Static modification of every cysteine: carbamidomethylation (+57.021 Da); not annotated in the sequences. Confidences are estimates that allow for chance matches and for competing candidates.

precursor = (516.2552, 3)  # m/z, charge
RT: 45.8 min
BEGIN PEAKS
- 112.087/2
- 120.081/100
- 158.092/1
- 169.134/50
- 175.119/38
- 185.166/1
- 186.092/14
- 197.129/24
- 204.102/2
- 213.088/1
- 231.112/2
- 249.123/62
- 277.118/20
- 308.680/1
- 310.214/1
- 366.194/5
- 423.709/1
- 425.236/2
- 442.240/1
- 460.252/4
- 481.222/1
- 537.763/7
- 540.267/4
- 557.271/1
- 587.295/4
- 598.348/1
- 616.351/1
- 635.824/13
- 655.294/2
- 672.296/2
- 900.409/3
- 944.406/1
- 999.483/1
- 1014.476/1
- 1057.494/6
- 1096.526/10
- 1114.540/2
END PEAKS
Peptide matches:
1) FEPVLDDDRGIDR: 35%
2) FEPVIDDDRGLDR: 30%
3) FEPVLDDDRGLDR: 30%
I/L variants: identical fragment masses.
Assigned peaks (first sequence): y1 (175.119); y4 (460.252); y5 (616.351); y5++ (308.680); y6++ (366.194); y7++ (423.709); y8++ (481.222); y9++ (537.763); y10++ (587.295); y11++ (635.824); b2 (277.118); y1-NH3 (158.092); y4-H2O (442.240); y5-H2O (598.348); y8-NH3 (944.406); y9-NH3 (1057.494); a2 (249.123); internal PV-CO (169.134); internal PV (197.129); internal PVL (310.214); internal PVLDD (540.267); internal PVLDDD (655.294); R-NH3 immonium (112.087); F immonium (120.081)

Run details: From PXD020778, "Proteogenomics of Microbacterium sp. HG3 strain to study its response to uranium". Source species: Microbacterium sp. Sample details: strain: HG3. The digestion used trypsin. The instrument used was Q Exactive HF.